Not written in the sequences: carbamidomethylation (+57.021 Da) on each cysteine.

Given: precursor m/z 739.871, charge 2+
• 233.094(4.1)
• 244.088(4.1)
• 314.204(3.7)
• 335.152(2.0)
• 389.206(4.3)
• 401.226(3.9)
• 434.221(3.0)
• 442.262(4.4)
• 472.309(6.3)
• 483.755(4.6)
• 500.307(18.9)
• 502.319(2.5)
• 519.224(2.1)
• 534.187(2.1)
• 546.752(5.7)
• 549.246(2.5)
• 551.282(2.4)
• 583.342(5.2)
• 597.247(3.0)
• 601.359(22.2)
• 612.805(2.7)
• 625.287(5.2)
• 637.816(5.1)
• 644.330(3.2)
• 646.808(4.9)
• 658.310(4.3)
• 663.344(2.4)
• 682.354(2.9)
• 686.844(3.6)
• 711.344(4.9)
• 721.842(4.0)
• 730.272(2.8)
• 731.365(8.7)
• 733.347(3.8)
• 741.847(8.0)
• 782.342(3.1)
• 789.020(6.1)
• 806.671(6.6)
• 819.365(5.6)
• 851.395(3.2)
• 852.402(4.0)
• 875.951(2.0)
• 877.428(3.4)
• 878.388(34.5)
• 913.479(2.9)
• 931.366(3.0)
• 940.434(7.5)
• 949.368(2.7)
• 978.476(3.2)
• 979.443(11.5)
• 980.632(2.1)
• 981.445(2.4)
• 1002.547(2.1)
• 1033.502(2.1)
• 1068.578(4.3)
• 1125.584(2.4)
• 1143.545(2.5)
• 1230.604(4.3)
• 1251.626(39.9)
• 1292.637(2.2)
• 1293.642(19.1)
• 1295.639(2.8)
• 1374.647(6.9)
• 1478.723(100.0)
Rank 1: SVVK(+86.04)TPMTDVCR
Match confidence: probable, 90%
Mods: hydroxyisobutyrylation on K4 | From protein: Laminin subunit beta-1 (Lamb1, P02469) | Taxon: Mus musculus | Measured neutral mass: 1477.727 Da | Residues whose order the peaks leave open: S1-V2, V3-K4, P6-T8, C11-R12
Fragment ions: 878.388 = y7 | 601.359 = b5 | 500.307 = b4 | 979.443 = y8 | 731.365 = precursor-NH3++ | 583.342 = b5-H2O | 637.816 = y10-H2O++ | 646.808 = y10++ | 434.221 = y3 | 913.479 = b8-NH3 | 549.246 = y4 | 1292.637 = y10 | 335.152 = y2

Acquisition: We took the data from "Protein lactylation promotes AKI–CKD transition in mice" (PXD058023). This one is from Mus musculus. Conditions of this sample: material: kidney. Digestion: trypsin. Run on timsTOF Pro. Where isotope peaks gave a fragment's charge, it was converted to its singly charged m/z.